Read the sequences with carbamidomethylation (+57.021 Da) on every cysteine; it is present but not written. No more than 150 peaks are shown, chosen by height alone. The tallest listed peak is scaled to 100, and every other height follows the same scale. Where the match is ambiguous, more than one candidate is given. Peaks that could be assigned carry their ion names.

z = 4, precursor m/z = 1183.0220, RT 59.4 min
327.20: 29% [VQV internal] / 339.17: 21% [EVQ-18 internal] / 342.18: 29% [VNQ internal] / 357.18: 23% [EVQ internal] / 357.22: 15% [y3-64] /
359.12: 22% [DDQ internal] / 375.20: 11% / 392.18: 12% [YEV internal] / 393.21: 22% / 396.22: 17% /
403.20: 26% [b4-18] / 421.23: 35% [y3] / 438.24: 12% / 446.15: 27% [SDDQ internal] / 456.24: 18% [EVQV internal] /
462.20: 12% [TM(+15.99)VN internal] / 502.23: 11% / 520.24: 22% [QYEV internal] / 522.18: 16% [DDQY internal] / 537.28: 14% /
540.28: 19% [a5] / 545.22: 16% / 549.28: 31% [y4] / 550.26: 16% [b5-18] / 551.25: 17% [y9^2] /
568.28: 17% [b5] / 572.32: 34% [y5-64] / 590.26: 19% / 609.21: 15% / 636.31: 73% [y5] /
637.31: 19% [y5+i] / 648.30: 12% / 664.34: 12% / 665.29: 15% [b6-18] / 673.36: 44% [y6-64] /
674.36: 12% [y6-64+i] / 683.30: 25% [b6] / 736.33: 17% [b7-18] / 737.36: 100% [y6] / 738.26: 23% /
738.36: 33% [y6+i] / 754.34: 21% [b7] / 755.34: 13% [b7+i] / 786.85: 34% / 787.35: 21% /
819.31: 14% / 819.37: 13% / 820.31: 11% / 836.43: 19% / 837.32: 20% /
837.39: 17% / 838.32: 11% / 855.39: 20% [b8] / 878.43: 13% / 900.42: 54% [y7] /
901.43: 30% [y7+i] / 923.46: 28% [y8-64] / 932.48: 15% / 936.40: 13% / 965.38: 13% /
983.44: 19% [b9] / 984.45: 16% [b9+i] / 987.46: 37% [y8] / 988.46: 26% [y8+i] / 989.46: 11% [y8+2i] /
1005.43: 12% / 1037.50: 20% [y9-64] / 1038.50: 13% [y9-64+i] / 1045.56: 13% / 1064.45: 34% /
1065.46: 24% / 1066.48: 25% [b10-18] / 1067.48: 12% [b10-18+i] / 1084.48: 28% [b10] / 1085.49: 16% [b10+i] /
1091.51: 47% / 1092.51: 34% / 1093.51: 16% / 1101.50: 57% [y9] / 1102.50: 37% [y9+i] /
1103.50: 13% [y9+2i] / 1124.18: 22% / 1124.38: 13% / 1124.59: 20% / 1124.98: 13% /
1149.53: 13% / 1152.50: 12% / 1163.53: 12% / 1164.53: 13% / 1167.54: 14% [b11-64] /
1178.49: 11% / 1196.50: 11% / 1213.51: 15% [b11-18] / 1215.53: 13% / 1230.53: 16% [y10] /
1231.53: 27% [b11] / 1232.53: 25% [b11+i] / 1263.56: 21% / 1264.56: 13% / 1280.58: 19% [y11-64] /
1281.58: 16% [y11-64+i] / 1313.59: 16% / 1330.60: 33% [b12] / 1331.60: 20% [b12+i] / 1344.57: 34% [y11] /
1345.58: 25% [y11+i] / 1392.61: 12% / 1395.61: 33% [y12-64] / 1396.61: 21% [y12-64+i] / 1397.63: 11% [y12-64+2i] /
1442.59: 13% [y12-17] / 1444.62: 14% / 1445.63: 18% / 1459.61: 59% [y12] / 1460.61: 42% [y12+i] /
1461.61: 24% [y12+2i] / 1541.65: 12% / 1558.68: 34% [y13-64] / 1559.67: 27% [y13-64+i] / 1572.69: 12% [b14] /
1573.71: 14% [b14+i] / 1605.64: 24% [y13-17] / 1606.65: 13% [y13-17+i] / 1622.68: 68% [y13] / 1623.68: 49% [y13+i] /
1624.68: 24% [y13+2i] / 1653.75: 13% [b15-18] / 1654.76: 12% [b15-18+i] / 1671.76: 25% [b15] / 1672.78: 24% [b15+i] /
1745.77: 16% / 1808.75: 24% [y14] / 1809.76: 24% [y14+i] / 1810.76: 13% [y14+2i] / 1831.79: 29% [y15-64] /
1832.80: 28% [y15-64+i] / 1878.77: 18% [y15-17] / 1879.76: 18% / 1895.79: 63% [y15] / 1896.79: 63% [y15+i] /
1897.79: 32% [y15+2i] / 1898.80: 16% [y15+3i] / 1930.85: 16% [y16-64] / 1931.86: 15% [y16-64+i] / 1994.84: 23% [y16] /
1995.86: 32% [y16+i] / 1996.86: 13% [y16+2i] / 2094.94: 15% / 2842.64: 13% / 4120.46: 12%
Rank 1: YGSLFDATQTM(+15.99)VNQVSDDQYEVQVVSWYDNENSYTSQM(+15.99)VR - 0.99
Modified residues: oxidation on M11 and oxidation on M38 | Calculated monoisotopic mass: 4728.0544 Da | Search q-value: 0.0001 | Neutral mass: 4728.059 Da | Stretches of unproven order: Y1-F5, N13-Q14, S16-V24, M38-R40

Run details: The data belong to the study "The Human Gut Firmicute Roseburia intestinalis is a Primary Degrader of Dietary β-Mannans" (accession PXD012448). Source organism: Roseburia intestinalis L1-82. Conditions of this sample: strain: L1-82; genome: PRJNA30005; medium: YCFA with 0.5% glucose; time: mid-exponential phase. The digestion used trypsin. Peptides were fragmented with HCD and the spectra were recorded on Q Exactive.